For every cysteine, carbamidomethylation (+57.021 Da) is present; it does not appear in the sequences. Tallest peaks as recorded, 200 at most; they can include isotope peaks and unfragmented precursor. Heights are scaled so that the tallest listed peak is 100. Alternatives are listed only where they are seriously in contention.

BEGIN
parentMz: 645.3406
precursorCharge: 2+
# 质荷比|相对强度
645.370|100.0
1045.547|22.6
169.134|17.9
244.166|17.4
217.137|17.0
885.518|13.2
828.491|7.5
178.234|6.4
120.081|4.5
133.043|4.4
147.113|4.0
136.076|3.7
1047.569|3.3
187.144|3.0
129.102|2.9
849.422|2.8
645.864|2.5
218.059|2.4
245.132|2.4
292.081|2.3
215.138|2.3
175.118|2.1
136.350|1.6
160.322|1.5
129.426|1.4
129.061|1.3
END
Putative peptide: LMCGPLQFVPK (0.99)
Mods: only the fixed ones; Chemical formula: C59H96N14O14S2; Precursor mass error: -0.4 ppm; Observed mass: 1288.667 Da; Stretches of unproven order: L1-M2, P5-V9
Ion assignments: y1 at 147.11, y2 at 244.17, y7 at 828.49, y8 at 885.52, y9 at 1045.55, b2 at 245.13, y1-H2O at 129.10, a2 at 217.14, int(CG) at 218.06, imm. F at 120.08, imm. C(cam) at 133.04

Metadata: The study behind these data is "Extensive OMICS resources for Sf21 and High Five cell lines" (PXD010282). Species in the dataset: Spodoptera frugiperda and Trichoplusia ni. Recorded for this sample: strain: High Five; material: cells; extract: tryptic peptides, high pH reversed-phase prefractionated; method: MaxQuant Andromeda peak list, HCD FTMS. Proteolytic enzyme: trypsin. Fragments with a clear isotope pattern were recalculated as singly charged ions.